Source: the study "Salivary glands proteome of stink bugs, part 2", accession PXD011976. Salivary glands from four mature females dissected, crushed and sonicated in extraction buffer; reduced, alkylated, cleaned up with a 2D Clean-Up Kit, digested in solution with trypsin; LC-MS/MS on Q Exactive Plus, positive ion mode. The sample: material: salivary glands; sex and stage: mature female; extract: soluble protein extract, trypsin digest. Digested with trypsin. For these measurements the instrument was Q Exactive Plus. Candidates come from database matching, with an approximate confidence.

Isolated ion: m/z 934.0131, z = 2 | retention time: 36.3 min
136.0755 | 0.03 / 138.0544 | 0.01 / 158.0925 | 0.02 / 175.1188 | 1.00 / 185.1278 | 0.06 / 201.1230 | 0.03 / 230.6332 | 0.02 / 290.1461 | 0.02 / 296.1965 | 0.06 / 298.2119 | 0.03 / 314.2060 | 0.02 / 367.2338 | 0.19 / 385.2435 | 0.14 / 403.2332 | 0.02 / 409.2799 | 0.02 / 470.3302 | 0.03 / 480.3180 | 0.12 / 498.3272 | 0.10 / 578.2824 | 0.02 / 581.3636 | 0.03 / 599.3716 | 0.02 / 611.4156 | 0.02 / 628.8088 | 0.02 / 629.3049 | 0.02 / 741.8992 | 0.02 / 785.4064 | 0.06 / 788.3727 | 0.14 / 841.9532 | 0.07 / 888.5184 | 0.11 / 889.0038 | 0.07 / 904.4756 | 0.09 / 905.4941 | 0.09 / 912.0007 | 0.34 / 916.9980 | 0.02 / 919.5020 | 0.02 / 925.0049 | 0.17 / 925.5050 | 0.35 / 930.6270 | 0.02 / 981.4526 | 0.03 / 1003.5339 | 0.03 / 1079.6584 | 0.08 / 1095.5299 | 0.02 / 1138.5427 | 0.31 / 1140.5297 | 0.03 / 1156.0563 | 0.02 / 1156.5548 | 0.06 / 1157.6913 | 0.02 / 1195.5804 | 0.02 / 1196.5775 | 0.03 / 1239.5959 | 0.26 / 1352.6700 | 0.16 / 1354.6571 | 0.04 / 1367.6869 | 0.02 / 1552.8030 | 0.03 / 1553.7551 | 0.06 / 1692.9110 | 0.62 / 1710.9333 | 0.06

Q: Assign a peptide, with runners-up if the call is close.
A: LALSIITPNRPQC(cam)LDR
Confidence: 99%

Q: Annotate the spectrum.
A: y1-NH3 at 158.0925, y1 at 175.1188, b2 at 185.1278, int(LS) at 201.1230, y2 at 290.1461, int(LSI-H2O) at 296.1965, b3 at 298.2119, int(LSI) at 314.2060, b4-H2O at 367.2338, b4 at 385.2435, y3 at 403.2332, a5 at 470.3302, b5-H2O at 480.3180, b5 at 498.3272, y9(2+) at 578.2824, b6 at 611.4156, y10(2+) at 628.8088, y10(2+) M+1 at 629.3049, y12(2+) at 741.8992, y13(2+) at 785.4064, y6 at 788.3727, y14(2+) at 841.9532, prec-H2O(2+) at 925.0049, prec-NH3(2+) at 925.5050, b10 at 1079.6584, y9-NH3 at 1138.5427, y10-NH3 at 1239.5959, y11-NH3 at 1352.6700, y13-NH3 at 1552.8030, b15 at 1692.9110